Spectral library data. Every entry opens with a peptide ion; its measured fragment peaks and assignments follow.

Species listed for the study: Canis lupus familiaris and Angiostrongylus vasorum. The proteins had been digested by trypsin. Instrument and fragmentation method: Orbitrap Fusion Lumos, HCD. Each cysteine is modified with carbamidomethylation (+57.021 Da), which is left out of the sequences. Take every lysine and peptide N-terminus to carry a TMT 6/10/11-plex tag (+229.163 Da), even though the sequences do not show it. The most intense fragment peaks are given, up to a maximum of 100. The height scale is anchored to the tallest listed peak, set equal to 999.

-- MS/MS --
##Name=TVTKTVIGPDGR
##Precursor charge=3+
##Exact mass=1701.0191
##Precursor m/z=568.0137
# MZ|Abund|Annotation
110.071|79|
115.087|27|
116.209|16|
137.142|18|
143.780|17|
144.397|18|
148.148|20|
158.092|56|y1-NH3
162.737|17|
172.108|26|
175.119|106|y1
178.278|425|
178.284|66|
188.159|25|
206.380|18|
207.113|19|
213.086|25|int. PD
215.113|60|y2-NH3
230.170|269|tag ion
232.140|999|y2
248.180|43|
253.075|71|
270.108|32|int. GPD
272.172|33|
281.070|43|
291.870|20|
292.516|24|
303.222|31|a1
323.508|28|
326.088|25|
331.217|119|b1
343.944|22|
348.696|29|
349.199|49|
362.695|60|
363.196|128|
425.229|23|
430.285|34|b2
444.219|30|y4
444.800|81|b4++
473.311|28|
484.214|69|y5-NH3
486.318|27|b5-H2O++
488.254|39|
495.323|215|b5++
501.240|49|y5
516.304|24|
522.845|33|
525.286|69|
530.860|177|
531.333|48|b3
533.777|22|
535.852|58|b6-H2O++
544.357|55|
544.857|475|b6++
553.337|206|
553.795|33|
562.011|63|p-H2O+++
586.355|28|y9++
587.323|109|
587.401|44|
588.325|117|
601.399|220|b7++
614.325|101|y6
618.203|26|
620.331|31|
629.909|202|b8++
636.875|38|y10++
659.428|27|int. VTKT
686.410|89|y11++
713.392|62|y7
713.936|32|
725.383|36|
735.949|617|b10++
736.934|159|
750.439|30|
751.946|35|
763.942|29|
764.447|35|
772.452|391|
772.952|458|
783.785|27|
796.422|36|
814.440|51|y8
930.576|42|
933.593|30|
1044.663|46|
1097.233|24|
1118.616|26|
1280.741|23|
1312.764|49|
1313.762|69|
1315.754|33|
1316.768|45|
1368.732|29|
1385.769|66|
1387.768|84|
1389.773|31|
1391.794|62|
1393.784|55|
Match confidence: 99%

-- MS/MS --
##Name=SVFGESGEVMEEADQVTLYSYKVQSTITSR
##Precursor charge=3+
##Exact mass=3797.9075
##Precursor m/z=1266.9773
# MZ|Abund|Annotation
138.054|281|
168.065|155|
175.118|108|y1
176.159|82|
178.280|999|
186.075|88|
187.071|89|int. GE
204.086|187|
211.107|72|
230.161|54|
230.169|707|tag ion
231.115|58|int. VM
241.081|58|int. EE-H2O
244.091|76|int. DQ
248.180|94|
259.092|87|int. EE
261.090|177|int. ME
274.091|78|
274.103|103|int. GES
289.206|140|a1
313.242|67|
317.201|410|b1
363.197|62|y3
388.275|243|a2
390.132|95|int. MEE
398.260|58|b2-H2O
416.270|429|b2
438.226|61|
438.728|75|
476.281|95|y4
535.343|77|a3
540.771|55|
541.272|97|
562.248|74|
563.338|260|b3
576.197|76|
577.327|87|y5
620.358|167|b4
664.360|181|y6
721.406|179|a5
749.401|459|b5
792.420|190|y7
808.438|73|a6
831.955|91|
836.433|230|b6
881.677|92|
888.494|88|
891.487|219|y8
893.455|164|b7
938.520|70|y14++
939.022|126|y14++ M+1
952.298|64|
964.566|69|
988.557|113|
990.232|81|
994.502|139|a8
995.505|250|
1022.497|929|b8
1052.083|65|y16++
1052.585|167|
1083.952|86|
1093.572|72|a9
1111.497|54|
1121.565|620|b9
1145.611|80|
1153.926|77|
1164.021|61|
1229.277|112|
1245.483|55|
1248.748|63|y9
1249.745|117|
1252.607|191|b10
1261.636|126|
1282.702|55|
1318.495|75|
1345.117|57|
1381.648|144|b11
1412.808|80|
1416.338|65|
1426.473|59|
1470.087|71|
1481.823|71|y11-NH3
1498.836|138|y11
1499.839|272|
1504.994|57|
1510.692|93|b12
1526.760|64|
1661.898|165|y12
1662.905|300|y12 M+1
1693.319|66|
1696.753|91|b14
1697.755|128|b14 M+1
1774.984|115|y13
1813.388|72|
1821.894|65|
1876.044|77|y14
1877.038|250|
1931.010|58|
1947.020|61|
1975.120|71|
Match confidence: 99%

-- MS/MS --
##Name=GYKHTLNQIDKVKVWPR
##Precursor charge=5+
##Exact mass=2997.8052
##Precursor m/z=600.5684
# MZ|Abund|Annotation
110.071|43|imm. H
156.123|45|
158.136|40|
159.133|57|
175.119|155|y1
176.159|52|
178.278|172|
230.170|398|tag ion
255.145|86|y2-NH3
257.070|52|
272.171|123|y2
287.191|47|b1
315.528|75|b4+++
328.106|38|
343.207|101|
349.545|38|
377.574|64|
390.262|94|
404.259|129|b3++
424.920|47|b7+++
425.254|62|b7+++ M+1
457.639|340|y7+++
458.251|54|y3
458.792|106|
467.607|41|b8+++
472.789|258|b4++
501.299|59|
509.317|64|
514.306|54|b5-H2O++
523.313|193|b5++
557.319|38|y4
565.858|45|
579.855|163|b6++
586.347|57|
591.765|53|
592.164|60|
596.326|85|
596.576|84|
596.966|82|p-H2O^5
597.163|224|p-NH3^5
597.363|267|p-NH3^5 M+1
597.564|76|p-NH3^5 M+2
604.383|49|
607.393|84|
607.891|84|
611.380|56|
611.631|95|
614.373|60|y11+++
629.147|46|
629.399|82|
636.147|38|
636.399|46|
636.876|180|b7++
652.070|83|y12+++
682.667|92|
685.754|78|y13+++
685.955|163|y7++
691.408|65|
693.167|58|
693.415|137|
700.423|39|
700.906|125|b8++
702.664|52|
702.918|48|
703.170|65|
706.424|98|
706.673|222|
706.922|290|
707.173|237|
710.926|456|
711.176|999|
711.427|824|
711.929|862|
715.088|47|
718.928|46|
734.953|38|y8-NH3++
743.467|172|y8++
757.446|46|b9++
762.130|44|
764.944|38|
800.009|125|y9++
814.961|143|b10++
842.501|57|
855.529|61|y10-NH3++
864.539|73|
871.509|39|
889.184|71|
894.857|164|
912.547|45|y11-NH3++
921.060|218|y11++
977.602|110|y12++
1019.617|44|y13-NH3++
1028.127|124|y13++
1043.600|58|
1045.612|66|b5
1096.655|46|y14++
1255.204|39|
1263.221|43|
1264.219|62|
1513.428|50|
Match confidence: 99%

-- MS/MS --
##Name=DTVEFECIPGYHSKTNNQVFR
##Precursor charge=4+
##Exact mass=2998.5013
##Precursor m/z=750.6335
# MZ|Abund|Annotation
102.055|47|imm. E
103.907|14|
104.058|15|
108.492|19|
109.067|20|
110.071|30|imm. H
111.192|17|
111.755|21|
113.296|16|
115.212|19|
115.273|23|
115.296|20|
120.080|140|imm. F
120.083|27|
133.043|133|imm. C(cam)
134.885|23|
136.075|24|imm. Y
139.190|21|
144.287|21|
147.663|21|
149.532|20|
155.081|35|int. PG
155.109|22|
160.288|25|
169.264|24|
170.148|21|
173.149|29|
173.407|23|
175.118|82|y1
178.281|289|
186.208|25|
200.325|32|
204.365|30|
215.960|28|
226.366|25|
230.169|94|tag ion
246.126|51|
259.161|44|
277.117|36|int. EF
292.154|27|
303.816|30|
344.605|42|
345.195|38|b1
346.139|38|
422.808|28|
446.244|94|b2
481.267|38|
487.271|39|y10+++
517.317|51|a3
545.312|203|b3
592.982|171|y13+++
601.333|31|
606.938|28|
614.816|31|
618.356|53|y8++
661.872|119|y9++
663.357|43|y5
674.355|689|b4
679.344|38|
710.735|33|
728.880|41|
730.400|127|y10++
777.397|44|y6
793.426|45|a5
810.905|42|
811.926|35|y11++
812.432|48|y11++ M+1
821.423|327|b5
838.452|32|
840.443|97|y12++
867.444|31|
878.453|48|y7
879.966|43|y13-H2O++
880.461|103|y13-NH3++
888.470|45|
888.970|999|y13++
922.472|70|a6
945.509|42|y14++
950.466|421|b6
1019.486|184|
1082.500|123|a7
1110.495|223|b7
1195.580|40|
1211.148|28|
1322.735|108|y9
1480.836|35|
1619.805|139|
1622.811|108|
1979.516|34|
Match confidence: 99%

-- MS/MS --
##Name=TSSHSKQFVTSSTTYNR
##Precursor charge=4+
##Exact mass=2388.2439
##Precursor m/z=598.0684
# MZ|Abund|Annotation
110.071|142|imm. H
120.080|45|imm. F
136.075|23|imm. Y
148.112|29|
175.118|107|y1
178.281|68|
189.086|27|int. TS
230.169|224|tag ion
272.135|64|y2-NH3
289.161|33|y2
298.670|31|
307.676|231|
312.668|68|b4-H2O++
321.673|262|b4++
330.270|31|
331.217|30|b1
342.186|24|
347.546|36|
351.192|72|
353.169|24|
353.549|49|
356.184|34|b5-H2O++
356.878|106|
359.155|24|
362.553|46|
362.881|362|b6+++
365.189|154|b5++
368.557|144|
390.232|67|
395.901|25|
396.236|478|
399.564|148|
405.233|53|
405.567|999|b7+++
418.249|58|b2
433.579|29|
435.197|55|y3-NH3
439.255|154|
444.924|25|
445.258|775|
445.296|48|int. SK
448.586|105|
452.224|112|y3
454.590|523|b8+++
472.277|37|
472.608|43|
477.286|51|a3
478.281|209|
486.323|24|int. KQ
487.271|71|b3-H2O
487.613|145|b9+++
505.281|366|b3
509.289|23|
509.619|24|
509.952|36|
515.292|111|
529.821|55|
534.813|25|b6-H2O++
538.633|34|
543.818|254|b6++
545.359|34|
552.331|23|
553.272|214|y4
573.355|84|int. SKQ
589.315|23|
593.815|23|p-NH3++++
593.850|52|
605.396|24|
607.847|229|b7++
614.345|25|a4
642.339|52|b4
654.319|235|y5
667.384|173|
681.381|195|b8++
692.428|65|
704.465|23|
705.330|26|
716.918|50|
720.423|33|int. SKQF
730.915|89|b9++
741.351|317|y6
746.397|27|
781.440|35|b10++
791.498|25|
792.361|27|
810.372|45|y7-H2O
816.317|29|
828.383|518|y7
830.944|61|y12++
874.461|75|y13++
885.403|75|
893.409|47|
911.419|71|y8-H2O
915.385|38|
929.430|940|y8
956.477|37|
1028.498|230|y9
1037.452|34|
1175.566|97|y10
1303.624|29|y11
Match confidence: 99%

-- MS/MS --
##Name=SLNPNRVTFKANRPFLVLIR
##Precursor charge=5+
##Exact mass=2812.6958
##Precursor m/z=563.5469
# MZ|Abund|Annotation
136.075|451|
158.092|123|y1-NH3
175.118|689|y1
178.275|88|
178.281|422|
212.102|75|
217.133|112|
230.169|333|tag ion
245.127|73|
251.102|97|
271.176|136|y2-NH3
279.097|168|
280.163|128|
317.201|204|b1
375.234|77|
377.238|465|
401.286|191|y3
430.285|304|b2
456.265|85|b6++
462.266|128|
474.289|83|
483.294|91|
483.544|76|
490.042|115|
490.292|151|
499.307|80|
500.354|389|y4
510.048|85|
516.334|129|a3
533.652|72|
539.326|203|b10+++
544.328|701|b3
545.365|114|
551.936|120|
552.138|96|
559.319|999|
559.944|123|p-H2O^5
560.143|73|p-NH3^5
560.543|109|
568.358|87|y12+++
572.345|139|
572.596|161|
573.359|455|
579.344|111|
579.595|169|
597.112|165|
597.362|230|
601.019|189|b12+++
602.042|365|y13+++
603.862|92|
604.110|272|
604.362|214|
606.696|280|
613.438|284|y5
625.383|116|
625.633|143|
632.381|180|
632.631|127|
635.065|263|y14+++
638.047|175|
646.889|90|
647.140|205|
647.380|386|
656.389|77|
660.394|110|
660.645|112|
660.896|127|
661.395|199|
664.649|165|
664.899|643|
665.150|816|
665.401|886|
672.149|83|
674.344|87|
681.758|108|
698.903|85|
719.423|180|
723.093|121|
728.752|282|
736.420|77|
744.108|80|
751.787|174|
752.122|305|
757.463|77|y17+++
760.507|191|y6
766.780|130|
772.121|139|b16+++
781.134|98|
789.804|96|
790.468|116|
791.134|121|
795.813|123|
805.145|149|b17+++
828.487|87|
833.828|115|
835.161|157|
842.837|92|b18+++
851.449|305|
857.559|623|y7
1088.118|74|
Match confidence: 99%